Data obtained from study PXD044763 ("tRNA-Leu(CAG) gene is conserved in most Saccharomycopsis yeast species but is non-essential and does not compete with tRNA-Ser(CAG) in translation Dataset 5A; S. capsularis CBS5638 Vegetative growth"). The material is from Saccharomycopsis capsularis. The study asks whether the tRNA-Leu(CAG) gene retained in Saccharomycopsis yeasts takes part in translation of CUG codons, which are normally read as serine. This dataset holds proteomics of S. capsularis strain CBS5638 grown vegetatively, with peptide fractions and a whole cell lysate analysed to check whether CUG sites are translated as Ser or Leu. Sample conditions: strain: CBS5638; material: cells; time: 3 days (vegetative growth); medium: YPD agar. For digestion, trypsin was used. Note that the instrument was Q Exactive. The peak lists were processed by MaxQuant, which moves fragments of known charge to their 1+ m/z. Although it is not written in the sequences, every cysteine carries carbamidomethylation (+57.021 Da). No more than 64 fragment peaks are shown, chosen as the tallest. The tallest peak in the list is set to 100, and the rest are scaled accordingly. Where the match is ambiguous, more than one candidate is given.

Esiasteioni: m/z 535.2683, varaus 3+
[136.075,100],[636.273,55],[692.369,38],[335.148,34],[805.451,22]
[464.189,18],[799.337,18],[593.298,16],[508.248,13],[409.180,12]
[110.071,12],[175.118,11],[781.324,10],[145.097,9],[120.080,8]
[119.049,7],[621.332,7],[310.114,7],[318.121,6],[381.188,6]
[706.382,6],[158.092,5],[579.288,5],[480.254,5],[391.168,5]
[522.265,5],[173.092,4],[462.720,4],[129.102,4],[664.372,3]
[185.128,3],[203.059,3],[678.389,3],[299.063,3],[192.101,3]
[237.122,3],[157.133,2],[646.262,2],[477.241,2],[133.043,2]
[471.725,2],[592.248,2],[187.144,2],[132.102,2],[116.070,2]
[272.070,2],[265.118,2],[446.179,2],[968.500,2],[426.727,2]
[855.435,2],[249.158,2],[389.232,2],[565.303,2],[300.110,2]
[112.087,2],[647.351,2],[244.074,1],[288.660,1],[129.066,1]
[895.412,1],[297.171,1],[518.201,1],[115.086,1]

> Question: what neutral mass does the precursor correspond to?
It comes to 1602.783 Da, via (m/z − 1.00728) × 3.

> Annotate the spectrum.
y1 (175.118), y2 (335.148), y3 (464.189), y5 (636.273), y6 (799.337), b4 (409.180), b5 (508.248), b6 (621.332), b7 (692.369), b8 (805.451), y1-NH3 (158.092), y2-NH3 (318.121), y3-H2O (446.179), y4-NH3 (518.201), y6-H2O (781.324), b4-H2O (391.168), a2 (129.102), a4 (381.188), a5 (480.254), a7 (664.372), internal-TA-CO (145.097), internal-IA-CO (157.133), internal-TA (173.092), internal-IA (185.128), internal-YT-CO (237.122), internal-YT (265.118), internal-GDH (310.114), H immonium (110.071), R-NH3 immonium (112.087), C(cam) immonium (133.043), Y immonium (136.075)

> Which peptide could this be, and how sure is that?
VGDHVIALYTAECR [99%]

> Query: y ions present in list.
y1, y2, y3, y5 and y6.

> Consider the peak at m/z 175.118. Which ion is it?
The ion at m/z 175.118 is y1, corresponding to the last residue (R), charge 1+.

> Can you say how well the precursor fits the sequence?
The error is +0.4 ppm relative to the theoretical m/z of 535.2681.